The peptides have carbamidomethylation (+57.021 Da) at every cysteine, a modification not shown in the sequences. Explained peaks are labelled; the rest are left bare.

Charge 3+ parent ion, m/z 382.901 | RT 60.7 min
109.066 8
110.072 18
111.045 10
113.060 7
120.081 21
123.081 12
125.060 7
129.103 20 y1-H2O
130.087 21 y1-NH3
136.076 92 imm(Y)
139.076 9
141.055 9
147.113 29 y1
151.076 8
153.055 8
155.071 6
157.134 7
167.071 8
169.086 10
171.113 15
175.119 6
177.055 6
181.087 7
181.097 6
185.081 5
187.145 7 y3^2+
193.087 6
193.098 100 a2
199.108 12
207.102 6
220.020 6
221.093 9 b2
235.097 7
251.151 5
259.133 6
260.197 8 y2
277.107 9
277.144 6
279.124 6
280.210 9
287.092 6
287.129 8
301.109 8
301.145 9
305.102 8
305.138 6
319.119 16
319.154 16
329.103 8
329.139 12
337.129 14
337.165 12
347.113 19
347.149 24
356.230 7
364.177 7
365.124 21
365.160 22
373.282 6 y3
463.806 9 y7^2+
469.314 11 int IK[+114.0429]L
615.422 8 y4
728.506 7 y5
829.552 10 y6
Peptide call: GYPTIK[+114.0429]LLK
How sure: toss-up
Other candidates: GYPTIK[+114.0429]ILK (toss-up)
Observed mass: 1145.681 Da

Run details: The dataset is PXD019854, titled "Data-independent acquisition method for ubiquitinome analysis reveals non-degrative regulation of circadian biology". Sample organism: Homo sapiens. Sample details: strain: U2OS; material: cells; treatment: MG132 (proteasome inhibitor); dose: 10 µM; time: 4 h; medium: DMEM with 10% fetal bovine serum; extract: diGly (K-ε-GG) antibody enrichment; fraction: pool P2. Protein digestion was performed with trypsin. Fragmentation by HCD; spectra measured on Q Exactive.